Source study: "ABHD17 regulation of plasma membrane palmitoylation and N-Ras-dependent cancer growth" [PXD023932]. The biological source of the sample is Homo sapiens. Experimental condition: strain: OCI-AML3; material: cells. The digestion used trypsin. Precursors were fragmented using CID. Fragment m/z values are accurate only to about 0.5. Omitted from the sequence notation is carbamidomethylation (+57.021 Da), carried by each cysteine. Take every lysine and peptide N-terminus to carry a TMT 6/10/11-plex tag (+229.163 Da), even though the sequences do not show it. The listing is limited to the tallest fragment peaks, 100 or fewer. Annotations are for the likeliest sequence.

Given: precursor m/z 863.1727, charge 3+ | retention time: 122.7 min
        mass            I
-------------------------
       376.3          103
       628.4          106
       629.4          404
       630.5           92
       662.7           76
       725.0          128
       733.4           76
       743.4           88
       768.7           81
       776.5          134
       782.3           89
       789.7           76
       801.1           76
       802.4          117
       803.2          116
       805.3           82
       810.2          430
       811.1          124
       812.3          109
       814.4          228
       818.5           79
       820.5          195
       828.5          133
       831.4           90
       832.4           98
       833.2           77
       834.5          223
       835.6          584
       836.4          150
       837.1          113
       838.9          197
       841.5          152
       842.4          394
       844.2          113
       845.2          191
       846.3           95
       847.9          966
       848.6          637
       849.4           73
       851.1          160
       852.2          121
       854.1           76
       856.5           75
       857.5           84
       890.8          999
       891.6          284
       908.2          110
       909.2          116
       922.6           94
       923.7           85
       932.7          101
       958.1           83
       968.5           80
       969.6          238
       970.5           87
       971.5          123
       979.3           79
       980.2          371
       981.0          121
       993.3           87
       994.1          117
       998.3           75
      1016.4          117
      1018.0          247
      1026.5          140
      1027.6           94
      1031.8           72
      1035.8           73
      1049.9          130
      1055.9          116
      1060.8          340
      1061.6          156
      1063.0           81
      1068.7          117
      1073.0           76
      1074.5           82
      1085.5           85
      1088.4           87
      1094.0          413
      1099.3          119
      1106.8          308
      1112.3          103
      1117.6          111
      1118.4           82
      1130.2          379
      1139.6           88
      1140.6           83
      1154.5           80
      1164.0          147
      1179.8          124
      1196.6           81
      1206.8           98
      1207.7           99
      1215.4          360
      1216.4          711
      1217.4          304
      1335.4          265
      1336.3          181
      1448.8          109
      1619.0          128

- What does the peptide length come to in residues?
  A total of 20 residues.

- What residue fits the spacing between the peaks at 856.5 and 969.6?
  Taking the difference yields 113.1, in agreement with leucine or isoleucine (L/I), residue mass 113.1.

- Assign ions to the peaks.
  y1: 376.3
b4: 628.4
y4: 629.4
y4 iso1: 630.5
y11^2: 725.0
b5: 743.4
y13-H2O^2: 801.1
y13^2: 810.2
b6: 856.5
b7: 969.6
b7 iso1: 970.5
b16^2: 980.2
y17^2: 1016.4
b8: 1026.5
b8 iso1: 1027.6
y18^2: 1073.0
b19^2: 1106.8
y19^2: 1130.2
b9: 1139.6
b10: 1196.6
y11: 1448.8
y13: 1619.0

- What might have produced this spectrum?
  VNNAS[Formyl]LIGLGYTQTLRPGVK
Reliability: high, 85%

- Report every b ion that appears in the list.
  b4, b5, b6, b7, b8, b9, b10, b16 and b19.

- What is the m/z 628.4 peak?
  What appears at m/z 628.4 is b4, namely the first 4 residues (VNNA), charge 1+.

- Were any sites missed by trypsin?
  The peptide contains none.

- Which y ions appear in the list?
  y1, y4, y11, y13, y17, y18 and y19.